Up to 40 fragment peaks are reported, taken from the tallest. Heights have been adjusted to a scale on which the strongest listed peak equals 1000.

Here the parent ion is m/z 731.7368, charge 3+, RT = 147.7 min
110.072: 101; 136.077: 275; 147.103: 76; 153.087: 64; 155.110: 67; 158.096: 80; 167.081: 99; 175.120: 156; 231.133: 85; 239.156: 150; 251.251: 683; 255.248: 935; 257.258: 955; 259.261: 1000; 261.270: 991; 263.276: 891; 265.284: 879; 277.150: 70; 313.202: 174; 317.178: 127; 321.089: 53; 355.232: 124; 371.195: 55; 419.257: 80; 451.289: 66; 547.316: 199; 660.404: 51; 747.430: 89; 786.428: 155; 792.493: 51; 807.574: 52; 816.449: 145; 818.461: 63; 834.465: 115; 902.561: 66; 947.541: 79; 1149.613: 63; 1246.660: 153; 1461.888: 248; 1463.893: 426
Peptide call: (tmtpro)-NQLSSLPSYIC(cam)QLPLR
Chance of being right: 0.99
Alternative assignments: nothing close
Mods: a TMTpro tag on the N-terminus and carbamidomethylation on C11
Molecular formula: C91[13C]7H162N24[15N]2O28S
Theoretical neutral mass: 2192.1948 Da
Precursor error: -2.8 ppm
Backbone bonds with an ion: 9 of 15
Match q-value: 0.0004
Precursor neutral mass: 2192.189 Da
Order not fixed by the main ion series: S8-I10, C11-L15
Fragment assignments: y1+ (175.120), y6+ (786.428), y9+ (1149.613), y10+ (1246.660), b1+ (419.257), b2+ (547.316), b3+ (660.404), b4+ (747.430), b5+ (834.465), b6+ (947.541), b5-H2O+ (816.449), imm Y (136.077)

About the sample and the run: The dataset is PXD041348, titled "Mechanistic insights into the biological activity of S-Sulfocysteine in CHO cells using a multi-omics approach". The sample originates from Cricetulus griseus. Experimental condition: run type: fraction series; strain: CHO-K1 GS; material: cells; extract: tryptic peptides, high pH reversed-phase fraction; fraction: fraction 4. The peptides result from digestion with trypsin. The measurements were made on timsTOF Pro.